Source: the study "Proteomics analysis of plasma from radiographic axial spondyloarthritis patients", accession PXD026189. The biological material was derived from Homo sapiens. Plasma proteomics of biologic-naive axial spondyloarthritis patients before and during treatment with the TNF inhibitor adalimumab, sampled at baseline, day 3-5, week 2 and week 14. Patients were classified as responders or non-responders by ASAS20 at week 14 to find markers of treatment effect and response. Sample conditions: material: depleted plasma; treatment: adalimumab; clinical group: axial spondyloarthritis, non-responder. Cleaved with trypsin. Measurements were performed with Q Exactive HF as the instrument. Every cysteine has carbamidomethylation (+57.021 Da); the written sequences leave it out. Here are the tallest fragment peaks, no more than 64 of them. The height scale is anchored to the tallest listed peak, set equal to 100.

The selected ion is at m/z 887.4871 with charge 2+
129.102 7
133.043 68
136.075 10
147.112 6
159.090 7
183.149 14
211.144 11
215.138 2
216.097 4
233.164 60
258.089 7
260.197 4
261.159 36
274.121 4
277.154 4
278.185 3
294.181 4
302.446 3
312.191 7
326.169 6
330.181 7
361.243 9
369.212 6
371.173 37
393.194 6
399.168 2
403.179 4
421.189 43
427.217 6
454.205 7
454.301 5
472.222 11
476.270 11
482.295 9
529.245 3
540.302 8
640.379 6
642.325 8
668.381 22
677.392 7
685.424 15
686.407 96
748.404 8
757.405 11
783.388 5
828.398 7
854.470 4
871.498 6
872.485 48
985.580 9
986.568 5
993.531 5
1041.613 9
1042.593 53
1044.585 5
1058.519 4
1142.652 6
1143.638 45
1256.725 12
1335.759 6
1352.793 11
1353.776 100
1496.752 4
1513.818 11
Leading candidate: FICPLTGLWPIN[Deamidated]TLK (0.99)
Chemical formula: C85H132N18O21S | Theoretical neutral mass: 1772.9535 Da | Bonds covered: 12 of 14 | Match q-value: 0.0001 | Organism: Homo sapiens | Neutral mass: 1772.960 Da
Assignments: 147.112 = y1 +K, 260.197 = y2 +L, 361.243 = y3 +T, 476.270 = y4 +N[Deamidated], 686.407 = y6 +PI, 872.485 = y7 +W, 985.580 = y8 +L, 1042.593 = y9 +G, 1143.638 = y10 +T, 1256.725 = y11 +L, 1353.776 = y12 +P, 677.392 = y12^2, 1513.818 = y13 +C, 757.405 = y13^2, 261.159 = b2 +FI, 421.189 = b3 +C, 129.102 = y1-H2O, 854.470 = y7-H2O, 1335.759 = y12-H2O, 668.381 = y12-H2O^2, 748.404 = y13-H2O^2, 403.179 = b3-H2O, 1496.752 = b13-H2O, 233.164 = a2, 393.194 = a3, 183.149 = internal PL-CO, 211.144 = internal PL, 215.138 = internal LT, 258.089 = internal CP, 274.121 = internal IC, 294.181 = internal PLT-H2O, 312.191 = internal PLT, 326.169 = internal PIN[Deamidated], 369.212 = internal PLTG, 371.173 = internal ICP, 427.217 = internal PIN[Deamidated]T, 472.222 = internal CPLT, 482.295 = internal PLTGL, 540.302 = internal PIN[Deamidated]TL, 133.043 = immonium C(cam), 159.090 = immonium W